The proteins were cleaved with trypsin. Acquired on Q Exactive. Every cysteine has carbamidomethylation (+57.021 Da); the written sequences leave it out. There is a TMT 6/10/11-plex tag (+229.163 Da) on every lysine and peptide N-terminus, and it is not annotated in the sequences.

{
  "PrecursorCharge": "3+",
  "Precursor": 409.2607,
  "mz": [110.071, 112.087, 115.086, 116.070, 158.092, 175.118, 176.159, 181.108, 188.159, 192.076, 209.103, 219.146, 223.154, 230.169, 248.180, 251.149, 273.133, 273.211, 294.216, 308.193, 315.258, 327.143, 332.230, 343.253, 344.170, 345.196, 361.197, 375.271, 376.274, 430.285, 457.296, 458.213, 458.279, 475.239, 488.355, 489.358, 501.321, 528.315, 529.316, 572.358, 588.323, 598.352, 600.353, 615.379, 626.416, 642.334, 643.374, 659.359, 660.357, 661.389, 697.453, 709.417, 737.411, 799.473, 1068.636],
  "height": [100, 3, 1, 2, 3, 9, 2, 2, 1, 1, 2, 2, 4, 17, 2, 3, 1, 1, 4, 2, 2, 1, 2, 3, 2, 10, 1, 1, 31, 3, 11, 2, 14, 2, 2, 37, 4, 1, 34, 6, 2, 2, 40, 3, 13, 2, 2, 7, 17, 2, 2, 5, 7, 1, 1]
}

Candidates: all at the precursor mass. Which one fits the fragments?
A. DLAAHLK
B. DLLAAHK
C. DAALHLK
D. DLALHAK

Which one? A, DLAAHLK. Matched b and y fragment ions: 9 for A, 3 for B, 6 for C and 5 for D.

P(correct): 99%
Peak assignments:
m/z 376.274: y1
m/z 489.358: y2
m/z 626.416: y3
m/z 697.453: y4
m/z 345.196: b1
m/z 458.279: b2
m/z 529.316: b3
m/z 600.353: b4
m/z 737.411: b5
m/z 430.285: a2
m/z 501.321: a3
m/z 572.358: a4
m/z 709.417: a5
m/z 181.108: internal-AH-CO
m/z 209.103: internal-AH
m/z 223.154: internal-HL-CO
m/z 251.149: internal-HL
m/z 110.071: imm. H
m/z 230.169: intact tag